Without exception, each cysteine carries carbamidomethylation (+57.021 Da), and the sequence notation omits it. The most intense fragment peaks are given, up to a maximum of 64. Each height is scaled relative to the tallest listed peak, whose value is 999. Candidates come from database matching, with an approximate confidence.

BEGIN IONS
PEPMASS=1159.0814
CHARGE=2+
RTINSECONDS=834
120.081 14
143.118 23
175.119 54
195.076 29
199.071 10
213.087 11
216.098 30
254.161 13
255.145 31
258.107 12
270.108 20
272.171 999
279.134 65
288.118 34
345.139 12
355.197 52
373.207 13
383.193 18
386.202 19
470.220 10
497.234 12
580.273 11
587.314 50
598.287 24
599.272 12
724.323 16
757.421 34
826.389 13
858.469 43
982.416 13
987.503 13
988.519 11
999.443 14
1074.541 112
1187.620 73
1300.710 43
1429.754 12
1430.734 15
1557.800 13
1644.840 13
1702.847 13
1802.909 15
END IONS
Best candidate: ETGINTGSQELLSETGISLDPR (confidence 99%)
Elemental formula: C96H161N27O39 | Calculated monoisotopic mass: 2316.1445 Da | Error: +1.6 ppm | Intensity explained: 85% | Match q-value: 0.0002 | Observed mass: 2316.148 Da | Residues the ladder does not order: E1-G3, I4-N5, T6-G7, G16-I17, S18-D20
Fragment annotation:
175.119  y1
272.171  y2
587.314  y5
757.421  y7
858.469  y8
987.503  y9
1074.541  y10
1187.620  y11
1300.710  y12
1429.754  y13
1557.800  y14
1644.840  y15
1802.909  y17
288.118  b3
254.161  y2-H2O
255.145  y2-NH3
213.087  b2-H2O
270.108  b3-H2O
383.193  b4-H2O
497.234  b5-H2O
598.287  b6-H2O
599.272  b6-NH3
999.443  b10-H2O
216.098  int. NT
258.107  int. QE
345.139  int. SQE
386.202  int. TGIN

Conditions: Sample details: material: cells. The protein sample was treated with trypsin for digestion. Note that the instrument was Orbitrap Fusion Lumos.